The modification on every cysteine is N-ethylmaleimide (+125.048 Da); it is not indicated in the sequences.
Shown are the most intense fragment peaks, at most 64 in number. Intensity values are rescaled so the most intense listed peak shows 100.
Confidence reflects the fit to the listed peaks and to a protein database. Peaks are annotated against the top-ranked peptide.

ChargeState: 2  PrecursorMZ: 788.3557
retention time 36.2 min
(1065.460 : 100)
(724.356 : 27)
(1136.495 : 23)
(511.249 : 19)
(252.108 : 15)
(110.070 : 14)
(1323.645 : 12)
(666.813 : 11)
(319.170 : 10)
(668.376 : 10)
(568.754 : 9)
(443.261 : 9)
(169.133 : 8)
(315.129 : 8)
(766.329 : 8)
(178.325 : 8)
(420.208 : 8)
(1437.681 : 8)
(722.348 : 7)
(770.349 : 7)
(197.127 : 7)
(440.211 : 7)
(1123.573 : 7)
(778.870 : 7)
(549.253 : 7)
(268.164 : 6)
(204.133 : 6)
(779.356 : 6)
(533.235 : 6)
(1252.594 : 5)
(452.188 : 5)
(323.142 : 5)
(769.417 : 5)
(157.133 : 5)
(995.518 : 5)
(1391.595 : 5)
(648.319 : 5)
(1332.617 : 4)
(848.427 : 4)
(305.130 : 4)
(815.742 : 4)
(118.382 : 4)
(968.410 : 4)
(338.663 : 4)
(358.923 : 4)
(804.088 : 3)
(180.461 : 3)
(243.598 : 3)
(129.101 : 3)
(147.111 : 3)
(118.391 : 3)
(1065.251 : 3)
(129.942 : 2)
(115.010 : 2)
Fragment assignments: y3 +GSR = 319.170; y8 = 766.329; y10 +AM = 968.410; y11 +P = 1065.460; y11++ = 533.235; y12 +A = 1136.495; y12++ = 568.754; y14 +PV = 1332.617; y14++ = 666.813; b5 = 440.211; b6 +A = 511.249; p-H2O++ = 779.356; internal PV-CO = 169.133; internal PV = 197.127; internal PVA = 268.164
Putative peptide: GADPVAPAMSTSGN[Deamidated]GSR [85%]
Theoretical neutral mass: 1574.6995 Da; Bonds covered: 6 of 16; Neutral mass: 1574.697 Da

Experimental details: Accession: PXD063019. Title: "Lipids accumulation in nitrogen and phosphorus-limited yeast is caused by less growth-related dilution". The study covers Yarrowia lipolytica and Rhodotorula toruloides. Sample conditions: strain: IFO0880; material: cells; method: label-free data-dependent acquisition, Orbitrap Fusion Lumos. The protease used was trypsin. Fragmentation technique: HCD.